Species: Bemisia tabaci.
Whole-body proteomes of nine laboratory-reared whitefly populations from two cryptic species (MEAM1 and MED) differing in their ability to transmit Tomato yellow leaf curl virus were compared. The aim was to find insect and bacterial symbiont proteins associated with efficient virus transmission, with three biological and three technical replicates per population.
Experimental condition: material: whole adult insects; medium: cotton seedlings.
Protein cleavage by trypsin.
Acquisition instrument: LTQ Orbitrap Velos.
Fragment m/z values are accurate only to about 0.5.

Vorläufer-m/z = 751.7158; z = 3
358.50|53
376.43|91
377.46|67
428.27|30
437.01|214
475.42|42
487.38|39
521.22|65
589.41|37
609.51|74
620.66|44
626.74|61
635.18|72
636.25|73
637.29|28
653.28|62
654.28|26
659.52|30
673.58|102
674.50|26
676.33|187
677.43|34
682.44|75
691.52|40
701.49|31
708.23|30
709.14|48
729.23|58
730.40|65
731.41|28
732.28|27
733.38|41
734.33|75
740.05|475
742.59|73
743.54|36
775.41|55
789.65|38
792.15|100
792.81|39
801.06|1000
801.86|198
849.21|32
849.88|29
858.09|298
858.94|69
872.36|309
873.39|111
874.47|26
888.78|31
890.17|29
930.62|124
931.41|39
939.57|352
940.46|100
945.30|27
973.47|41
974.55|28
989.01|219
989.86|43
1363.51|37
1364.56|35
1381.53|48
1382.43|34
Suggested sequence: EFVYNPSAKPFTPVSNVSNR, 0.99
Theoretical neutral mass: 2252.1226 Da
Cleavages seen: 11 of 19
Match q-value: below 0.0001
Source protein: LsmAD domain-containing protein (BEMITA_LOCUS7116, A0A9P0CEA7)
Protein positions: 790-809
Species: Bemisia tabaci
Measured neutral mass: 2252.126 Da
Assigned peaks: y4 = 475.42 | y5 +N = 589.41 | y6 +S = 676.33 | y7 +V = 775.41 | y8 +P = 872.36 | y8²⁺ = 437.01 | y9 +T = 973.47 | y11²⁺ +PF = 609.51 | y12²⁺ +K = 673.58 | y15²⁺ +PSA = 801.06 | y16²⁺ +N = 858.09 | y18²⁺ +VY = 989.01 | b5 = 653.28 | b12²⁺ = 691.52 | b13²⁺ +P = 740.05 | b14²⁺ +V = 789.65 | b16²⁺ +SN = 890.17 | y15-H2O²⁺ = 792.15 | b6-NH3 = 733.38 | y3 or b3 = 376.43 | b17-H2O²⁺ or y17-H2O²⁺ = 930.62 | y17²⁺ or b17²⁺ = 939.57 | b5 iso1 = 654.28 | y6 iso1 = 677.43 | y8 iso1 = 873.39 | y9 iso1 = 974.55